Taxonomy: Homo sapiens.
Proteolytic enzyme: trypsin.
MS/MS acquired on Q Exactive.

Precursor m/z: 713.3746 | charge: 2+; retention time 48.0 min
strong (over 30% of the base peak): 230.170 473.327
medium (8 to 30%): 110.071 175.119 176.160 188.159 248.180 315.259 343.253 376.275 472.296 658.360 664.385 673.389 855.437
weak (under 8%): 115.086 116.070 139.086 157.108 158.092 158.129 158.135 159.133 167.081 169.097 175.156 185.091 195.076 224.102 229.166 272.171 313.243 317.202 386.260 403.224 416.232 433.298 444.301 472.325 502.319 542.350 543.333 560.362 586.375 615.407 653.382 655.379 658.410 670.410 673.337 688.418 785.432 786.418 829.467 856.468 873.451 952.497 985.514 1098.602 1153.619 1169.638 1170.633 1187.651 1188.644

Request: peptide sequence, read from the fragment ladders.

With a charge of 2+, the precursor at m/z 713.3746 amounts to 1424.735 Da as a neutral molecule.

The b series goes from the N-terminus, and its starting value is a proton (1.007):
b1 343.253: +342.246 = L/I with the terminal +229.16
b2 472.296: +129.043 = E
b3 543.333: +71.037 = A
b4 658.360: +115.027 = D
b5 786.418: +128.058 = Q
Mass difference, last b ion to MH+ minus H2O: 621.31 = a gap that this step does not resolve

The steps fix [TMT6plex]-LEADQ<621.31>, where a mass stands for residues that they leave open. L stands for leucine or isoleucine, which have the same mass.

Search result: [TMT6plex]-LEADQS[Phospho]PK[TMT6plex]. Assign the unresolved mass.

621.31 = S[Phospho]PK[TMT6plex] (calculated 621.309)
Total: 1424.732 Da calculated, 1424.735 Da from the precursor.

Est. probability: 0.99
Fragment matches: cleaved tag (230.170); a1 (315.259); b1 (343.253); y1 (376.275); a2 (444.301); b2 (472.296); y2 (473.327); y3-98 (542.350); b3 (543.333); b4 (658.360); precursor-98^2+ (664.385); y4-98 (670.410); y5-98 (785.432); b5 (786.418); b6-98 (855.437); y6-98 (856.468); b7-98 (952.497); y7-98 (985.514)